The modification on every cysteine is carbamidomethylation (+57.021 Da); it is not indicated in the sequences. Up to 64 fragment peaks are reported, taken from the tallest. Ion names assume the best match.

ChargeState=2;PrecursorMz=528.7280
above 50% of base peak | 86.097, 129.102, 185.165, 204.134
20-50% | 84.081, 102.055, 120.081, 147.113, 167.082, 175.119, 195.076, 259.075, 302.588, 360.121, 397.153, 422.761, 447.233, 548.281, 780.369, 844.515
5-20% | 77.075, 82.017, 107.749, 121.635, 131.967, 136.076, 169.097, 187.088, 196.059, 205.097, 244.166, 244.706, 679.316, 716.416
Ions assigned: 147.113: y1 +K, 204.134: y2 +G, 447.233: y4 +GW, 548.281: y5 +T, 679.316: y6 +M, 780.369: y7 +T, 129.102: y1-H2O, 259.075: b2-H2O, 360.121: b3-H2O, 102.055: a1, 84.081: imm. K-NH3
Potential peptides:
- EM(ox)TMTGWGK (99%)
PTMs: oxidation on M2 | Molecular formula: C44H69N11O15S2 | Precursor error: -0.1 ppm | Bond coverage: 6 of 8 | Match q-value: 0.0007 | Organism: Aspergillus brasiliensis | Observed mass: 1055.441 Da

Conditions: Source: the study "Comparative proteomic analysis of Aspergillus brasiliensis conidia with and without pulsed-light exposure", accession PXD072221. Organism(s): Aspergillus brasiliensis CBS 101740. Sample conditions: strain: CBS 101740; material: conidia; treatment: untreated control; dose: 0 J/cm2. Proteolysis: trypsin. These spectra were measured on Q Exactive HF.